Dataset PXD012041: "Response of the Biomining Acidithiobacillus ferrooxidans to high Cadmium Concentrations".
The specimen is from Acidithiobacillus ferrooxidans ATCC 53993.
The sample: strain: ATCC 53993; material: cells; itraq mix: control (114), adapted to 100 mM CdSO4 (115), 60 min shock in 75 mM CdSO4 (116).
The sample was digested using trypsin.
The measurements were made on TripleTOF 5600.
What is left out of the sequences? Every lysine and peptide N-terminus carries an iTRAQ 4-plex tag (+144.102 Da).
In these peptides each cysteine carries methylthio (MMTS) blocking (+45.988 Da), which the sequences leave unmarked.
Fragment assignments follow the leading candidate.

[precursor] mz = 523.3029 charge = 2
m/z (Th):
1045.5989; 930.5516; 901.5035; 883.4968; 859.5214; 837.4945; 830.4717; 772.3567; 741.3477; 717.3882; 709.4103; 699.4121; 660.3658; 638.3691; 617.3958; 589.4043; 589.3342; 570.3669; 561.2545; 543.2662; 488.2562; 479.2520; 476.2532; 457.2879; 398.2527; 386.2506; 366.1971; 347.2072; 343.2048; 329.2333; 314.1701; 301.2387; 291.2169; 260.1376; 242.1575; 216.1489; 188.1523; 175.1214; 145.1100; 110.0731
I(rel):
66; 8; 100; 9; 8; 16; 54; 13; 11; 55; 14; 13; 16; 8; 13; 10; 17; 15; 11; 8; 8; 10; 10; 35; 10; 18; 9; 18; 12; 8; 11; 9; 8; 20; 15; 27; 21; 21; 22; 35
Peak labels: 717.3882 y7, 830.4717 y8, 457.2879 b4, 216.1489 b1, 145.1100 tag ion, 188.1523 a1, 175.1214 y1, 386.2506 b3, 347.2072 y3, 589.3342 y5, 660.3658 y6, 570.3669 b5, 699.4121 b6, 314.1701 AIE internal, 476.2532 y4, 301.2387 a2, 329.2333 b2
Leading candidate: AIGAIEATR
Assignment confidence: very high, 99%
Competing matches: none close
PTMs: only the fixed ones
Elemental formula: C42[13C]3H80N13[15N]O14
Precursor mass error: -13.1 ppm
Matched intensity: 47%
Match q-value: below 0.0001
Protein: Isoleucine--tRNA ligase (ileS, A0A2W1K678)
Protein positions: 432-440
Species: Acidithiobacillus ferrooxidans
Neutral mass: 1044.591 Da
Residues the ladder does not order: A7-T8